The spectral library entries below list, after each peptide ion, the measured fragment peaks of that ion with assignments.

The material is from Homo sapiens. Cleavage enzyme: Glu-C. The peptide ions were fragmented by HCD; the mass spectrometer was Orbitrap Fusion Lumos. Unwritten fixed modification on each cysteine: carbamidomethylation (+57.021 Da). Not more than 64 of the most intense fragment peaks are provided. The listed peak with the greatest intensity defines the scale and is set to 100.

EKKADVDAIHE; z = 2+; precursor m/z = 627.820
[110.07,47] [immonium H]
[129.10,100]
[141.10,12]
[148.06,8] [y1]
[169.10,24]
[178.25,17]
[178.26,16]
[222.12,7]
[240.13,67] [b2-H2O]
[244.13,7]
[267.11,8] [y2-H2O]
[276.16,8]
[285.12,75] [y2]
[311.17,9]
[439.27,6] [b4-H2O]
[441.31,14]
[462.74,6]
[469.24,6] [y4]
[479.26,6]
[489.81,10]
[498.82,13]
[499.25,10] [y9++]
[528.76,16]
[541.37,7]
[545.79,20]
[554.29,18] [b10++]
[555.36,41]
[556.29,10]
[563.30,9] [y10++]
[563.80,13]
[566.01,7]
[567.30,6]
[572.30,6] [b5]
[584.27,10] [y5]
[605.12,7]
[606.23,6]
[610.31,7]
[618.81,35] [p-H2O++]
[619.32,59]
[619.88,9]
[653.36,6] [b6-H2O]
[684.34,8]
[713.38,7]
[766.42,12]
[774.14,8]
[798.36,8] [y7]
[799.37,9]
[806.16,15]
[806.49,16]
[806.82,10]
[848.52,8]
[867.47,6]
[869.40,24] [y8]
[919.46,11]
[922.50,9]
[932.56,9]
[952.51,10] [b9-H2O]
[953.52,12] [b9-H2O isotope]
[970.52,12] [b9]
[981.51,12]
[997.49,17] [y9]
[998.50,22]
[1217.54,53]
[1218.42,8]
How sure: firm

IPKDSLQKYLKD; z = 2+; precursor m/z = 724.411
[110.07,9]
[129.10,74]
[136.08,18] [immonium Y]
[141.10,51]
[148.06,19]
[169.10,100]
[178.25,13]
[183.15,12] [a2]
[211.14,10] [b2]
[226.16,16]
[235.09,30]
[240.13,84]
[262.14,20] [y2]
[298.14,11]
[311.17,15]
[337.19,13]
[408.22,18]
[426.23,8]
[479.26,21]
[601.35,16]
[619.34,10] [y10++]
[636.89,11]
[657.89,8] [b11++]
[661.15,19]
[661.40,13]
[667.87,61] [y11++]
[685.92,8]
[720.93,8]
[738.79,8]
[816.82,9]
[817.16,7]
[848.84,18]
[849.18,12]
[876.40,10]
[881.19,23]
[881.53,12]
[885.73,19]
[886.07,10]
[886.40,7]
[904.88,28]
[905.21,17]
[914.22,27]
[914.55,11]
[937.22,20]
[937.56,10]
[943.23,7]
[960.91,18]
[961.24,8]
[970.25,14]
[984.59,7]
[992.25,37]
[992.58,23]
[994.56,9] [y8]
[1009.62,10]
[1016.26,8]
[1048.27,24]
[1048.61,16]
[1073.60,17] [b9]
[1107.68,12]
[1109.58,14] [y9]
[1186.68,11] [b10]
[1224.73,22]
[1237.68,11] [y10]
[1275.25,10]
How sure: firm

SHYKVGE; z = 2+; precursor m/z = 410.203
[72.08,18] [immonium V]
[74.06,5]
[84.04,11] [immonium E-H2O]
[84.08,31] [immonium K-NH3]
[86.10,7]
[102.06,14] [immonium E]
[110.07,36] [immonium H]
[115.09,8]
[129.10,99]
[130.05,15] [y1-H2O]
[136.08,7] [immonium Y]
[144.06,7]
[148.06,36] [y1]
[150.07,3]
[152.08,13]
[159.08,4]
[166.06,15]
[167.09,17]
[170.04,9]
[178.26,6]
[179.09,10]
[180.08,5]
[187.07,11] [y2-H2O]
[195.09,14]
[197.10,31] [a2]
[205.08,29] [y2]
[207.09,9] [b2-H2O]
[208.07,32]
[210.16,3]
[225.10,100] [b2]
[226.16,8]
[247.14,5]
[255.65,4]
[256.17,11]
[258.14,4]
[273.13,3] [HY-CO internal]
[275.14,4]
[279.16,3]
[292.17,42] [YK internal]
[294.17,5]
[297.07,6]
[299.16,4] [b5-H2O++]
[301.13,6] [HY internal]
[302.17,10]
[304.15,7] [y3]
[313.19,4]
[322.68,3]
[336.68,4] [b6++]
[345.68,9]
[366.69,61] [y6++]
[370.15,3] [b3-H2O]
[373.22,8]
[383.68,5]
[388.16,20] [b3]
[391.23,26] [YKV internal]
[405.19,5]
[432.25,16] [y4]
[448.26,4] [YKVG internal]
[466.27,3]
[510.28,4]
[516.26,5] [b4]
[541.36,3]
[595.31,41] [y5]
[595.40,7]
How sure: firm